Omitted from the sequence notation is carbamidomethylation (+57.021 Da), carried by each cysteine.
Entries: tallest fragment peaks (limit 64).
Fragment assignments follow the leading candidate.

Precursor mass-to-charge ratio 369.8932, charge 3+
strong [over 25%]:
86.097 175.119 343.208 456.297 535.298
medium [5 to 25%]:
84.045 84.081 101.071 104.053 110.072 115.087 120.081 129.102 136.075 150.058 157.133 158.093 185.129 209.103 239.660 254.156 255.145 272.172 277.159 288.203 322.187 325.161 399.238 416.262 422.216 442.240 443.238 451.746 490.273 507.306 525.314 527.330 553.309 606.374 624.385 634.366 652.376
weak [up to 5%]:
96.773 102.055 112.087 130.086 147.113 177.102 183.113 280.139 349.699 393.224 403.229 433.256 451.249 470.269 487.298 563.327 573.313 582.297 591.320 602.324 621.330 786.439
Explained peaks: y1 175.119, y2 272.172, y3 343.208, y4 456.297, b5 553.309, b5++ 277.159, b6 652.376, y1-NH3 158.093, y2-NH3 255.145, b3-H2O 325.161, b4-H2O 422.216, b5-H2O 535.298, b6-H2O 634.366, a1 102.055, a5 525.314, a6 624.385, int(IA-CO) 157.133, int(IA) 185.129, immonium E-H2O 84.045, immonium L/I 86.097, immonium R-NH3 112.087
Sequences that fit:
#1 EGRPLVIAPR: 99%
Modified residues: none | Formula: C49H86N16O13 | Precursor error: +1.6 ppm | Intensity explained: 62% | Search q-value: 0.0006 | Neutral mass: 1106.658 Da | Order not fixed by the main ion series: E1-L5

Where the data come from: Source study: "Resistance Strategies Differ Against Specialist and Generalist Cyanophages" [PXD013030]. The sample: organism: Synechococcus; treatment: cyanophage infection. Proteolysis: trypsin. For these measurements the instrument was Q Exactive and fragmentation was done by HCD.